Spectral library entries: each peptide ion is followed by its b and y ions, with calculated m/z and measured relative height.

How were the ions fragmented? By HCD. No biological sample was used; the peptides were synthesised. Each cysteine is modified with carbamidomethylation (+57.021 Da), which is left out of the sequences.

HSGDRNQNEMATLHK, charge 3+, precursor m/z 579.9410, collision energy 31
• 147.113 = 0.33 [y(1)]
• 225.098 = 0.43 [b(2)]
• 284.172 = 0.41 [y(2)]
• 285.174 = 0.04 [y(5)^2]
• 397.147 = 0.03 [b(4)]
• 397.256 = 0.04 [y(3)]
• 455.200 = 0.03 [b(8)^2]
• 498.303 = 0.03 [y(4)]
• 519.721 = 0.16 [b(9)^2]
• 553.248 = 0.05 [b(5)]
• 569.341 = 0.09 [y(5)]
• 585.241 = 0.16 [b(10)^2]
• 620.760 = 0.32 [b(11)^2]
• 671.284 = 0.54 [b(12)^2]
• 700.381 = 0.05 [y(6)]
• 727.826 = 0.26 [b(13)^2]
• 757.362 = 0.35 [y(13)^2]
• 796.355 = 0.16 [b(14)^2]
• 800.878 = 1.00 [y(14)^2]
• 943.467 = 0.03 [y(8)]
• 1454.644 = 0.07 [b(13)]

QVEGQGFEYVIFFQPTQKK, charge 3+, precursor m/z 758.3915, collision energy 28
• 147.113 = 0.15 [y(1)]
• 228.134 = 0.35 [b(2)]
• 275.208 = 0.06 [y(2)]
• 357.177 = 0.11 [b(3)]
• 403.266 = 0.06 [y(3)]
• 414.198 = 0.16 [b(4)]
• 438.751 = 0.08 [y(7)^2]
• 512.285 = 0.14 [y(8)^2]
• 568.827 = 0.18 [y(9)^2]
• 601.367 = 0.58 [y(5)]
• 618.361 = 0.07 [y(10)^2]
• 699.893 = 0.15 [y(11)^2]
• 729.425 = 0.12 [y(6)]
• 764.414 = 0.30 [y(12)^2]
• 837.948 = 0.14 [y(13)^2]
• 866.459 = 0.99 [y(14)^2]
• 875.389 = 0.09 [b(8)]
• 876.494 = 0.47 [y(7)]
• 958.999 = 0.47 [y(16)^2]
• 1023.520 = 1.00 [y(17)^2]
• 1136.646 = 0.41 [y(9)]
• 1235.715 = 0.13 [y(10)]
• 1398.778 = 0.08 [y(11)]

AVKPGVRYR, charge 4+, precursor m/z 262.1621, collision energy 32
• 175.119 = 0.29 [y(1)]
• 297.180 = 0.08 [y(4)^2]
• 325.690 = 0.21 [y(5)^2]
• 338.182 = 0.14 [y(2)]
• 374.217 = 1.00 [y(6)^2]
• 438.264 = 0.05 [y(7)^2]
• 494.283 = 0.10 [y(3)]
• 650.373 = 0.05 [y(5)]

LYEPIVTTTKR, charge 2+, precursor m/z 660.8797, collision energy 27
• 175.119 = 0.03 [y(1)]
• 277.155 = 0.49 [b(2)]
• 303.214 = 0.01 [y(2)]
• 353.216 = 0.02 [y(6)^2]
• 404.262 = 0.02 [y(3)]
• 406.197 = 0.18 [b(3)]
• 409.758 = 0.02 [y(7)^2]
• 458.285 = 0.85 [y(8)^2]
• 503.250 = 0.02 [b(4)]
• 505.309 = 0.05 [y(4)]
• 522.806 = 0.25 [y(9)^2]
• 604.338 = 0.09 [y(10)^2]
• 606.357 = 0.19 [y(5)]
• 616.334 = 0.03 [b(5)]
• 705.425 = 0.20 [y(6)]
• 715.403 = 0.02 [b(6)]
• 818.509 = 0.06 [y(7)]
• 915.562 = 1.00 [y(8)]
• 1044.605 = 0.26 [y(9)]
• 1207.668 = 0.03 [y(10)]

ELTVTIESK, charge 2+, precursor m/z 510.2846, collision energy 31
• 147.113 = 0.24 [y(1)]
• 234.145 = 0.25 [y(2)]
• 243.134 = 0.22 [b(2)]
• 344.182 = 0.05 [b(3)]
• 363.187 = 0.17 [y(3)]
• 389.221 = 0.04 [y(7)^2]
• 476.271 = 0.21 [y(4)]
• 544.298 = 0.04 [b(5)]
• 577.319 = 1.00 [y(5)]
• 676.388 = 0.33 [y(6)]
• 777.435 = 0.61 [y(7)]

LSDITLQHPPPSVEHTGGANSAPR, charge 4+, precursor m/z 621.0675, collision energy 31
• 175.119 = 0.03 [y(1)]
• 201.123 = 0.30 [b(2)]
• 272.172 = 0.03 [y(2)]
• 316.150 = 0.22 [b(3)]
• 429.234 = 0.02 [b(4)]
• 484.239 = 0.12 [y(10)^2]
• 492.911 = 0.02 [y(15)^3]
• 525.262 = 0.10 [y(16)^3]
• 530.282 = 0.04 [b(5)]
• 548.760 = 0.02 [y(11)^2]
• 570.948 = 0.08 [y(17)^3]
• 598.294 = 0.02 [y(12)^2]
• 613.635 = 0.02 [y(18)^3]
• 615.321 = 0.03 [y(6)]
• 641.810 = 0.02 [y(13)^2]
• 651.329 = 0.08 [y(19)^3]
• 672.342 = 0.06 [y(7)]
• 685.012 = 0.35 [y(20)^3]
• 690.337 = 0.11 [y(14)^2]
• 722.707 = 0.14 [y(21)^3]
• 729.364 = 0.24 [y(8)]
• 737.366 = 0.01 [b(22)^3]
• 738.863 = 0.29 [y(15)^2]
• 761.049 = 0.41 [y(22)^3]
• 787.390 = 1.00 [y(16)^2]
• 790.060 = 0.50 [y(23)^3]
• 830.411 = 0.21 [y(9)]
• 855.919 = 0.11 [y(17)^2]
• 967.470 = 0.05 [y(10)]
• 1027.014 = 0.03 [y(20)^2]
• 1379.666 = 0.02 [y(14)]

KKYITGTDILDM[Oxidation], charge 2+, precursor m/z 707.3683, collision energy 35
• 166.053 = 0.84 [y(1)]
• 257.197 = 0.14 [b(2)]
• 281.080 = 1.00 [y(2)]
• 394.164 = 0.18 [y(3)]
• 396.734 = 0.01 [b(7)^2]
• 420.261 = 0.08 [b(3)]
• 454.248 = 0.14 [b(8)^2]
• 507.248 = 0.02 [y(4)]
• 510.790 = 0.04 [b(9)^2]
• 533.345 = 0.14 [b(4)]
• 567.332 = 0.01 [b(10)^2]
• 624.845 = 0.04 [b(11)^2]
• 634.392 = 0.06 [b(5)]
• 691.414 = 0.02 [b(6)]
• 792.461 = 0.03 [b(7)]
• 881.392 = 0.01 [y(8)]
• 907.488 = 0.15 [b(8)]
• 1020.572 = 0.13 [b(9)]
• 1133.656 = 0.07 [b(10)]
• 1248.683 = 0.03 [b(11)]

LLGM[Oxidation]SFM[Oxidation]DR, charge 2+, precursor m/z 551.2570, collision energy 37
• 175.119 = 0.71 [y(1)]
• 227.175 = 0.55 [b(2)]
• 284.197 = 0.33 [b(3)]
• 290.146 = 0.18 [y(2)]
• 292.628 = 0.02 [y(4)^2]
• 336.145 = 0.01 [y(5)^2]
• 409.662 = 0.10 [y(6)^2]
• 431.232 = 0.04 [b(4)]
• 437.181 = 0.20 [y(3)]
• 438.173 = 0.05 [y(7)^2]
• 494.715 = 0.06 [y(8)^2]
• 584.250 = 0.31 [y(4)]
• 671.282 = 1.00 [y(5)]
• 818.317 = 0.15 [y(6)]
• 875.339 = 0.84 [y(7)]
• 988.423 = 0.13 [y(8)]

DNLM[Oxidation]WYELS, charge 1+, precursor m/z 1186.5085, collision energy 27
• 106.050 = 0.01 [y(1)]
• 230.077 = 0.12 [b(2)]
• 343.161 = 0.47 [b(3)]
• 348.177 = 0.03 [y(3)]
• 490.197 = 1.00 [b(4)]
• 511.240 = 0.01 [y(4)]
• 676.276 = 0.52 [b(5)]
• 697.319 = 0.07 [y(5)]
• 839.339 = 0.34 [b(6)]
• 844.355 = 0.02 [y(6)]
• 968.382 = 0.30 [b(7)]
• 1081.466 = 0.13 [b(8)]

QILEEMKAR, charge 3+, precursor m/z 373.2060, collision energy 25
• 175.119 = 0.07 [y(1)]
• 187.629 = 0.03 [y(3)^2]
• 242.150 = 0.03 [b(2)]
• 246.156 = 0.22 [y(2)]
• 253.149 = 0.30 [y(4)^2]
• 317.671 = 0.11 [y(5)^2]
• 355.234 = 0.01 [b(3)]
• 374.251 = 0.31 [y(3)]
• 382.192 = 0.44 [y(6)^2]
• 438.734 = 1.00 [y(7)^2]
• 495.276 = 0.05 [y(8)^2]
• 505.292 = 0.21 [y(4)]
• 634.334 = 0.28 [y(5)]
• 763.377 = 0.15 [y(6)]
• 876.461 = 0.02 [y(7)]

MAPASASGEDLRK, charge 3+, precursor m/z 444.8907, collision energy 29
• 147.113 = 0.15 [y(1)]
• 203.085 = 0.28 [b(2)]
• 208.653 = 0.07 [y(3)^2]
• 266.166 = 0.07 [y(4)^2]
• 303.214 = 0.02 [y(2)]
• 359.198 = 0.05 [y(6)^2]
• 402.714 = 0.12 [y(7)^2]
• 416.298 = 0.20 [y(3)]
• 438.233 = 0.13 [y(8)^2]
• 481.749 = 0.39 [y(9)^2]
• 517.267 = 0.51 [y(10)^2]
• 531.325 = 0.14 [y(4)]
• 565.794 = 1.00 [y(11)^2]
• 601.312 = 0.18 [y(12)^2]
• 660.367 = 0.03 [y(5)]
• 717.389 = 0.16 [y(6)]
• 804.421 = 0.33 [y(7)]
• 875.458 = 0.14 [y(8)]
• 962.490 = 0.34 [y(9)]
• 1033.527 = 0.15 [y(10)]

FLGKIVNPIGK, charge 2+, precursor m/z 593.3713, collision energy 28
• 147.113 = 0.16 [y(1)]
• 204.134 = 0.47 [y(2)]
• 261.160 = 0.29 [b(2)]
• 317.218 = 0.04 [y(3)]
• 318.181 = 0.06 [b(3)]
• 386.739 = 0.08 [b(7)^2]
• 414.271 = 0.30 [y(4)]
• 434.784 = 0.12 [y(8)^2]
• 435.266 = 0.14 [b(8)^2]
• 446.276 = 0.11 [b(4)]
• 463.295 = 0.60 [y(9)^2]
• 519.837 = 0.33 [y(10)^2]
• 528.314 = 0.25 [y(5)]
• 559.360 = 0.19 [b(5)]
• 627.382 = 0.45 [y(6)]
• 658.429 = 0.13 [b(6)]
• 740.466 = 0.63 [y(7)]
• 772.472 = 0.51 [b(7)]
• 868.561 = 0.12 [y(8)]
• 925.583 = 1.00 [y(9)]
• 982.608 = 0.18 [b(9)]
• 1038.667 = 0.06 [y(10)]
• 1039.630 = 0.07 [b(10)]

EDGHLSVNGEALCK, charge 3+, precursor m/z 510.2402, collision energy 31
• 147.113 = 0.29 [y(1)]
• 246.136 = 0.03 [y(4)^2]
• 307.143 = 0.71 [y(2)]
• 369.674 = 0.03 [b(7)^2]
• 420.228 = 0.44 [y(3)]
• 439.157 = 0.04 [b(4)]
• 491.265 = 1.00 [y(4)]
• 552.241 = 0.13 [b(5)]
• 620.307 = 0.18 [y(5)]
• 639.273 = 0.18 [b(6)]
• 677.329 = 0.59 [y(6)]
• 738.342 = 0.11 [b(7)]
• 791.372 = 0.31 [y(7)]
• 852.385 = 0.04 [b(8)]
• 909.406 = 0.03 [b(9)]

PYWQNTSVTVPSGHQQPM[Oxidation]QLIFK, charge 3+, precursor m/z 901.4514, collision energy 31
• 147.113 = 0.20 [y(1)]
• 261.123 = 1.00 [b(2)]
• 294.181 = 0.56 [y(2)]
• 407.265 = 0.21 [y(3)]
• 447.203 = 0.28 [b(3)]
• 575.261 = 0.34 [b(4)]
• 643.340 = 0.05 [y(10)^2]
• 689.304 = 0.18 [b(5)]
• 763.893 = 0.72 [y(13)^2]
• 790.352 = 0.08 [b(6)]
• 813.427 = 0.15 [y(14)^2]
• 863.951 = 0.14 [y(15)^2]
• 892.496 = 0.47 [y(7)]
• 913.485 = 0.06 [y(16)^2]
• 957.001 = 0.08 [y(17)^2]
• 1020.555 = 0.14 [y(8)]
• 1064.546 = 0.16 [y(19)^2]
• 1148.613 = 0.17 [y(9)]
• 1526.778 = 0.69 [y(13)]